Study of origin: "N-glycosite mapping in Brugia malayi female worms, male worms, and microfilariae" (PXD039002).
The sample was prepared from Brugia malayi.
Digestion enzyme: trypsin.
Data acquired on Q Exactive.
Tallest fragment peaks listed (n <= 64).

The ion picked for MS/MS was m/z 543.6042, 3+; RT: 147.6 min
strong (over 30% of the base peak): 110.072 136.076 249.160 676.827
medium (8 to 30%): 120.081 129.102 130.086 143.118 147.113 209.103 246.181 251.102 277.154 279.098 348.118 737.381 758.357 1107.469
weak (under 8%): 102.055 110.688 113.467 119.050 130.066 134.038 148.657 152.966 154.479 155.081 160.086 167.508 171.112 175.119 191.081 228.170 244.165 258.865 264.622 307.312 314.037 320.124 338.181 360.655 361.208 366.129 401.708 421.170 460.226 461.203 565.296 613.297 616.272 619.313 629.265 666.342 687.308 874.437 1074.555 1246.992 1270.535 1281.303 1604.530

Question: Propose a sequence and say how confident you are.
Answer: LYDYSLHATGFDVK
Confidence: 99%
Alternative assignments: none

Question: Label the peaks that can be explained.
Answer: 136.076 immonium Y, 249.160 a2, 110.072 immonium H, 676.827 y12^2, 246.181 y2, 758.357 y13^2, 147.113 y1, 130.086 y1-17, 129.102 y1-18, 251.102 int YS, 279.098 int YD, 120.081 immonium F, 209.103 int HA, 277.154 b2, 737.381 y7, 348.118 int DYS-18, 666.342 y6, 338.181 int SLH, 619.313 y11^2, 874.437 y8, 366.129 int DYS, 421.170 int TGFD, 228.170 y2-18, 361.208 y3, 1074.555 y10, 565.296 y5, 320.124 int GFD

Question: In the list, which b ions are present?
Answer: b2.

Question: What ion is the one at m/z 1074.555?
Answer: Peak m/z 1074.555 -> y10: the last 10 residues (SLHATGFDVK), charge 1+.

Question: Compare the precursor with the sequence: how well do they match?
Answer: The calculated m/z equals 543.6034; accordingly, the error equals +1.6 ppm.

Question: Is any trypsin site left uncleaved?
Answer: No site was missed.